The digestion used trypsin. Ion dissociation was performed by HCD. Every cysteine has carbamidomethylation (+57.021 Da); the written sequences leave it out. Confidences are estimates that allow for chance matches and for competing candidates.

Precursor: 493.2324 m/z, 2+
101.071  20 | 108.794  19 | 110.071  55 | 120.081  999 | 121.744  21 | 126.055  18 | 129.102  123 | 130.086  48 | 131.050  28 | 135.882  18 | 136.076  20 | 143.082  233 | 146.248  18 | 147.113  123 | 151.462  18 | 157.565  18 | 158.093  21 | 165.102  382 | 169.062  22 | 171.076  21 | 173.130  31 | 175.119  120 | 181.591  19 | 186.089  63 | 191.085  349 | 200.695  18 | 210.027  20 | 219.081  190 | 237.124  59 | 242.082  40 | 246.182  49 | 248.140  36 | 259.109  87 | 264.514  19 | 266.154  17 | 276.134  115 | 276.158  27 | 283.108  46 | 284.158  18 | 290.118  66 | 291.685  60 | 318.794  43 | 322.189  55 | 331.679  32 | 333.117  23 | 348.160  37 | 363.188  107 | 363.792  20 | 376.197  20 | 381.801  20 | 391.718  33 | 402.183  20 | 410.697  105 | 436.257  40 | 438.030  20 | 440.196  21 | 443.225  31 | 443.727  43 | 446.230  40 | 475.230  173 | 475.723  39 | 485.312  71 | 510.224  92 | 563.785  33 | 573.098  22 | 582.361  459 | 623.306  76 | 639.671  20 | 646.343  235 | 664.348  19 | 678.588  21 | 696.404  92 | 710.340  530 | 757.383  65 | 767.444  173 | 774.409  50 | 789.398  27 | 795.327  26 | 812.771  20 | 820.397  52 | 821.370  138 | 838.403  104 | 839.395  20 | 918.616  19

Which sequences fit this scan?
1. FQSLM[Oxidation]SEK | probable, 90%

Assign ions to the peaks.
| m/z | ion |
|---|---|
| 120.08 | imm(F) |
| 710.34 | y6 |
| 646.34 | y6-CH4SO |
| 821.37 | y7-NH3 |
| 129.10 | y1-H2O |
| 147.11 | y1 |
| 276.13 | b2 |
| 363.19 | y3 |
| 410.70 | y7-H2O 2+ |
| 838.40 | y7 |
| 510.22 | y4 |
| 259.11 | b2-NH3 |
| 623.31 | y5 |
| 820.40 | y7-H2O |
| 130.09 | y1-NH3 |
| 348.16 | int. SLM[Oxidation] |
| 248.14 | a2 |
| 276.16 | y2 |
| 101.07 | imm(Q) |

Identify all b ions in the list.
b2.